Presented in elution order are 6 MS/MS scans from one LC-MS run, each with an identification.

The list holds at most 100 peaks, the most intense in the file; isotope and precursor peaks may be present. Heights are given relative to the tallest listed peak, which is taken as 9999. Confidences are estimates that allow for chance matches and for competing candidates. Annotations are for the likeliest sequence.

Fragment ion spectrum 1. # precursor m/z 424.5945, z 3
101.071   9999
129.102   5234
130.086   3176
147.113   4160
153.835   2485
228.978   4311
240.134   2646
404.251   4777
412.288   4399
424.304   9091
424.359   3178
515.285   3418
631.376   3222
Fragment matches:
147.113,y1 +K
404.251,y4 +GTV
631.376,y6 +VQ
412.288,b4
129.102,y1-18
130.086,y1-17
515.285,y5-17
101.071,immonium Q
Proposed sequence: KVLATQVQGTVK - 90%
Precursor error: +0.6 ppm
Explained intensity: 64%

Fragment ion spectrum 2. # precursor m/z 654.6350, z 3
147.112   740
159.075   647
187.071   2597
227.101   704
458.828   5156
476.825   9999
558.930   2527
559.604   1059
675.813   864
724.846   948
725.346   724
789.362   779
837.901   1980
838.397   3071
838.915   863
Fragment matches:
147.112,y1 +K
724.846,y12^2+
789.362,y13^2+ +E
837.901,y14^2+ +P
558.930,y14^3+
187.071,b2 +GE
159.075,a2
725.346,y12^2+ isotope
838.397,y14^2+ isotope
Proposed sequence: GETPEVETREDEEQSVK - 90%
Precursor error: -1.5 ppm
Explained intensity: 43%

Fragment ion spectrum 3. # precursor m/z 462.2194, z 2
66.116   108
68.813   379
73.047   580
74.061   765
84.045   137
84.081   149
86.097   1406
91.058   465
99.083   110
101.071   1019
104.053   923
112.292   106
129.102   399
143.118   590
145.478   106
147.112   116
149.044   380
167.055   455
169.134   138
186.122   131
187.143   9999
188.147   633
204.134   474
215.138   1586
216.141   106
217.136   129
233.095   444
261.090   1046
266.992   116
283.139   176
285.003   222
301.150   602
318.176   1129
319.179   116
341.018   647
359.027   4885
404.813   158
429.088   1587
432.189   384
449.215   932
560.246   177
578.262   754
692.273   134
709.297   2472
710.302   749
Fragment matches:
147.112,y1 +K
204.134,y2 +G
318.176,y3 +N
449.215,y4 +M
578.262,y5 +E
709.297,y6 +M
215.138,b2 +TL
129.102,y1-18
186.122,y2-18
301.150,y3-17
432.189,y4-17
560.246,y5-18
692.273,y6-17
74.061,a1
187.143,a2
233.095,int. ME-28
261.090,int. ME
84.045,immonium E-18
84.081,immonium K-17
86.097,immonium L/I
104.053,immonium M
188.147,a2 isotope
216.141,b2 isotope
319.179,y3 isotope
710.302,y6 isotope
Proposed sequence: TLMEMNGK - 99%
Precursor error: -1.1 ppm
Explained intensity: 68%

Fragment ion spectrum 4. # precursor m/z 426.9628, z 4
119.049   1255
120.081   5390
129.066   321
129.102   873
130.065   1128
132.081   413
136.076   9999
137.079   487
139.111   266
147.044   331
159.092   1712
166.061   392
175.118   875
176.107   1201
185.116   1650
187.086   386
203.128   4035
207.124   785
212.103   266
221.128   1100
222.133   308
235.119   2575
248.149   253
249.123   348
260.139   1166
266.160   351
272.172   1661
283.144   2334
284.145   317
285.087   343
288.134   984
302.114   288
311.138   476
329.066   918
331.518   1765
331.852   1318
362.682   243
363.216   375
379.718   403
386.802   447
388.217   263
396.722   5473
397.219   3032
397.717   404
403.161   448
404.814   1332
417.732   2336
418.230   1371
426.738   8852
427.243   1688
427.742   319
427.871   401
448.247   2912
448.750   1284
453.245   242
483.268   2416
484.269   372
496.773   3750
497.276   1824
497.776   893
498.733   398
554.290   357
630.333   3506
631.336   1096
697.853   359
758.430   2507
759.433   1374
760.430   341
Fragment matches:
175.118,y1 +R
272.172,y2 +P
483.268,y4 +PN
630.333,y5 +F
758.430,y6 +K
379.718,y6^2+
448.247,y7^2+ +H
496.773,y8^2+ +P
331.518,y8^3+
554.290,y9^2+ +D
697.853,y11^2+ +TW
311.138,b2 +YF
283.144,a2
207.124,int. PH-28
212.103,int. PN
221.128,int. FT-28
235.119,int. PH
249.123,int. FT
260.139,int. TW-28
266.160,int. HK
288.134,int. TW
302.114,int. WD
363.216,int. PHK
403.161,int. TWD
120.081,immonium F
136.076,immonium Y
159.092,immonium W
137.079,immonium Y isotope
222.133,int. FT-28 isotope
284.145,a2 isotope
331.852,y8^3+ isotope
448.750,y7^2+ isotope
484.269,y4 isotope
497.276,y8^2+ isotope
497.776,y8^2+ 2nd isotope
631.336,y5 isotope
759.433,y6 isotope
760.430,y6 2nd isotope
Proposed sequence: YFTWDPHKFPNPR - 99%
Precursor error: +0.7 ppm
Explained intensity: 59%

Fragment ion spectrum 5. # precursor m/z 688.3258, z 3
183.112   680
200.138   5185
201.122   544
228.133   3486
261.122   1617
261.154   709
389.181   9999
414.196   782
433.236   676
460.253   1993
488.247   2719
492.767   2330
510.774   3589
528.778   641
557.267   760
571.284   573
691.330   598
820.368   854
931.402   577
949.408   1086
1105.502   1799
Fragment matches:
261.154,y2 +NK
433.236,y4 +TA
691.330,y6 +EE
820.368,y7 +E
949.408,y8 +E
1105.502,y10 +GV
228.133,b2 +NI
414.196,b4 +AD
931.402,y8-18
200.138,a2
Proposed sequence: NIADLMTQAGVEEEETANK - 90%
Precursor error: +1.5 ppm
Explained intensity: 38%

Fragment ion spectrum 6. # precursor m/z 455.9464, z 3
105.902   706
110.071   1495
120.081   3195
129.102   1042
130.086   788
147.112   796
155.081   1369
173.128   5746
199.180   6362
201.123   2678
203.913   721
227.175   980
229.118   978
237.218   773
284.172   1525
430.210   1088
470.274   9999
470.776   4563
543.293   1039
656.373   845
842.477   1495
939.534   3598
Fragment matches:
147.112,y1 +K
284.172,y2 +H
842.477,y7
939.534,y8 +P
470.274,y8^2+
227.175,b2 +IL
129.102,y1-18
130.086,y1-17
199.180,a2
155.081,int. PG
173.128,int. LS-28
201.123,int. LS
430.210,int. PGFQ
543.293,int. PGFQL
656.373,int. PGFQLL
110.071,immonium H
120.081,immonium F
470.776,y8^2+ isotope
Proposed sequence: ILSLPGFQLLHK - 90%
Precursor error: -0.5 ppm
Explained intensity: 94%
Species: Xenopus laevis

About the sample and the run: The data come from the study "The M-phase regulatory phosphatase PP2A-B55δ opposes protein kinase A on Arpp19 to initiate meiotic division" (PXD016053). The sample was prepared from Xenopus laevis. Proteins trypsin-digested overnight, desalted on ZipTip C18; nanoLC (50 cm PepMap C18, 98 min gradient) on Q Exactive Plus, full scan 70,000 resolution, HCD Top20 data-dependent MS/MS. For digestion, trypsin was used. Instrument used: Q Exactive Plus.